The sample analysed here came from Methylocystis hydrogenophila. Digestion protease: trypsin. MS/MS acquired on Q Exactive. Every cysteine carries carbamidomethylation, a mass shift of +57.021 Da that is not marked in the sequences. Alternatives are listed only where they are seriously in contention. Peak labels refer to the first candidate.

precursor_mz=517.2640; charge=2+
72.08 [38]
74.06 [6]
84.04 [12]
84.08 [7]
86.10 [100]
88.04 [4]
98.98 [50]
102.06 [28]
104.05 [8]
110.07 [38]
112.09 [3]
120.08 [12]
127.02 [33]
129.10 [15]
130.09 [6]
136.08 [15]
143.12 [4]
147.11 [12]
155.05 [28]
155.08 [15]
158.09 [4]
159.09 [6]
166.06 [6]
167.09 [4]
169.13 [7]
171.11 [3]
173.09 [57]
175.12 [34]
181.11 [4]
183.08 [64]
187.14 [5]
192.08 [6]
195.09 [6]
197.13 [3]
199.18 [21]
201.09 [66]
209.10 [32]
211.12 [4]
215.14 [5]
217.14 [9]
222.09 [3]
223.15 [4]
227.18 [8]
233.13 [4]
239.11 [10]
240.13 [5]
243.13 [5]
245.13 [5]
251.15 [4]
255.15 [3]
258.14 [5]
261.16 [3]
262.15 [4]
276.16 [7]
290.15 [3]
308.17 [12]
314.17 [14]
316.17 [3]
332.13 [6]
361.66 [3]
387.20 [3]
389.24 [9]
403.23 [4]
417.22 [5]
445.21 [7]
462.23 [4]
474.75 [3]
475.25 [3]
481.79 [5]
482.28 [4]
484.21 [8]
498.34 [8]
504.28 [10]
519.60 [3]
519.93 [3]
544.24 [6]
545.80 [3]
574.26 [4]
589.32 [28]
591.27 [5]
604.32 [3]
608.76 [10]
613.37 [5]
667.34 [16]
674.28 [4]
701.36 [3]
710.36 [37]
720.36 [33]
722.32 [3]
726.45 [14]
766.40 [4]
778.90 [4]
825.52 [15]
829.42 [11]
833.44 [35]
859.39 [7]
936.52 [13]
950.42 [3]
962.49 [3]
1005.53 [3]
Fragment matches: 147.11 = y1 +K, 276.16 = y2 +E, 389.24 = y3 +L, 589.32 = y5 +AE, 720.36 = y6 +M, 833.44 = y7 +L, 417.22 = y7++, 962.49 = y8 +E, 201.09 = b2 +AE, 314.17 = b3 +L, 445.21 = b4 +M, 129.10 = y1-H2O, 130.09 = y1-NH3, 258.14 = y2-H2O, 183.08 = b2-H2O, 173.09 = a2, 316.17 = internal-LMA, 332.13 = internal-MAE, 84.04 = imm(E-H2O), 84.08 = imm(K-NH3), 86.10 = imm(L/I), 102.06 = imm(E), 104.05 = imm(M)
Proposed peptide: AELMAELEK, confident, 99%
Mods: none
Formula: C44H76N10O16S
Calculated mass: 1032.5161 Da
Precursor mass error: -2.6 ppm
Matched intensity: 43%
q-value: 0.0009
Order not fixed by the main ion series: A5-E6
Apparently also in the isolation window: AHVIDILPR/2 at m/z 517.31, with 175.12 = y1, 209.10 = b2, 308.17 = b3, 498.34 = y4, 613.37 = y5, 726.45 = y6, 825.52 = y7